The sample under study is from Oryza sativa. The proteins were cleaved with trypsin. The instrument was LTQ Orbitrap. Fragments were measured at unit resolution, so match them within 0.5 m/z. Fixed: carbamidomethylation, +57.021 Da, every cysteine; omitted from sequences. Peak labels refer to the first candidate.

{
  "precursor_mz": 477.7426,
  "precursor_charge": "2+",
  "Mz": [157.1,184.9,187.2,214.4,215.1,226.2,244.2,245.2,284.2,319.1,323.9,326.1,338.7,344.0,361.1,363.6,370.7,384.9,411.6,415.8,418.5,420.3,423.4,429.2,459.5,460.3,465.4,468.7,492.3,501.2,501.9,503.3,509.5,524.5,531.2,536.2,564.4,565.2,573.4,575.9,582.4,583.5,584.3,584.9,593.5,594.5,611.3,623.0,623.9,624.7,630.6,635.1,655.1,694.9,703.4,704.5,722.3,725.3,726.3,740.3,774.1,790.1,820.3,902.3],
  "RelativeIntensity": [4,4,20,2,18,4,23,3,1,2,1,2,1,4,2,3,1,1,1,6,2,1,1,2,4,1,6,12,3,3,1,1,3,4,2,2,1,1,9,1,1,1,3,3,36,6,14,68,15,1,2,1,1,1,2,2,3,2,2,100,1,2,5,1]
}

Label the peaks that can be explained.
524.5 → y4
611.3 → y5 +S
740.3 → y6 +E
215.1 → b2 +DV
722.3 → y6-H2O
326.1 → b3-H2O
187.2 → a2
468.7 → precursor-H2O++

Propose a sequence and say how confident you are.
DVESYTIK, 0.99

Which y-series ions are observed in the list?
y4, y5 and y6.